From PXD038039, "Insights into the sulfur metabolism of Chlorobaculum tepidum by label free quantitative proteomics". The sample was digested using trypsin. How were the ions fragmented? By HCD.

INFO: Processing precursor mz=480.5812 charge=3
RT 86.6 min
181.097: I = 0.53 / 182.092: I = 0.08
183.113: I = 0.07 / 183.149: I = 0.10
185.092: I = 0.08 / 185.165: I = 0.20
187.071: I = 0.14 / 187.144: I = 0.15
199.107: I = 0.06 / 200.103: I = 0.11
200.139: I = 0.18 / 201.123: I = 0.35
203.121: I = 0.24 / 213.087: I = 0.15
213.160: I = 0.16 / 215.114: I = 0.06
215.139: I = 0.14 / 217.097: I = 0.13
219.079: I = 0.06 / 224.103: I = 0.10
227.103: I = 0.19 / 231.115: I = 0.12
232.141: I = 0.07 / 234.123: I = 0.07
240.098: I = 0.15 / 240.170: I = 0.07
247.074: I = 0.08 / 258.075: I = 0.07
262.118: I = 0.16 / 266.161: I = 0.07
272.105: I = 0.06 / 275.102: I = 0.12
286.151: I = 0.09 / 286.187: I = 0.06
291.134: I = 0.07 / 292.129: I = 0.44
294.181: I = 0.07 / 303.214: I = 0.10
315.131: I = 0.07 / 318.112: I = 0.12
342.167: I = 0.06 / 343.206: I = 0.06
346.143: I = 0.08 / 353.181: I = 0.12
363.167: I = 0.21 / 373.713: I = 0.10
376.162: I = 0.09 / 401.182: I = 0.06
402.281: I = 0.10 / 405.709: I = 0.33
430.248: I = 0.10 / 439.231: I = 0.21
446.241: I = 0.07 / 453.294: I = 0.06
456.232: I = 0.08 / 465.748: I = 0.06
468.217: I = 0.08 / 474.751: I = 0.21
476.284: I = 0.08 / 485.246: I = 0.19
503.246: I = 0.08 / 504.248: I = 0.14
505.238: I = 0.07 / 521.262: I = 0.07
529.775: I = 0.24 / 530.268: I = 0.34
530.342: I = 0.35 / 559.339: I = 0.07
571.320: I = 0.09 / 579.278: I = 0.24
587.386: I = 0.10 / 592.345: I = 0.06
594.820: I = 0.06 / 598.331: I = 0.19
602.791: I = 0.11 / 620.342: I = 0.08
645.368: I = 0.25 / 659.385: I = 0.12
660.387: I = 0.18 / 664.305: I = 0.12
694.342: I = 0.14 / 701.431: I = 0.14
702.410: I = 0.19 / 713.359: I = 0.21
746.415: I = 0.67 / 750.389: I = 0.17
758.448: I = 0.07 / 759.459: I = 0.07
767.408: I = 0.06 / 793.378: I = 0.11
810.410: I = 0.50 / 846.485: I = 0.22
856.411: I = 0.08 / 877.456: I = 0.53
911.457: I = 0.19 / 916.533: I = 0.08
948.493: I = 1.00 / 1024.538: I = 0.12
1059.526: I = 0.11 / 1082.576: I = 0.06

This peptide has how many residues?
A total of 12 residues.

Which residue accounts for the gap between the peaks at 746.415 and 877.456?
The step is 131.041; methionine (M) has residue mass 131.040 and matches it.

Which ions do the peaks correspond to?
y2 (303.214), y3 (402.281), y4 (530.342), y5 (645.368), y6 (746.415), y6²⁺ (373.713), y7 (877.456), y7²⁺ (439.231), y8 (948.493), y8²⁺ (474.751), b2 (201.123), y2-NH3 (286.187), y8-H2O²⁺ (465.748), y9-NH3 (1059.526), y9-H2O²⁺ (529.775), y9-NH3²⁺ (530.268), b2-H2O (183.113), internal YQA (363.167)

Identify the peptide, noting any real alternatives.
1) SIYQAMTDQVKR (prob. 0.99)

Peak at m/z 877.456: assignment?
At m/z 877.456 the ion is y7, which denotes the last 7 residues (MTDQVKR), charge 1+.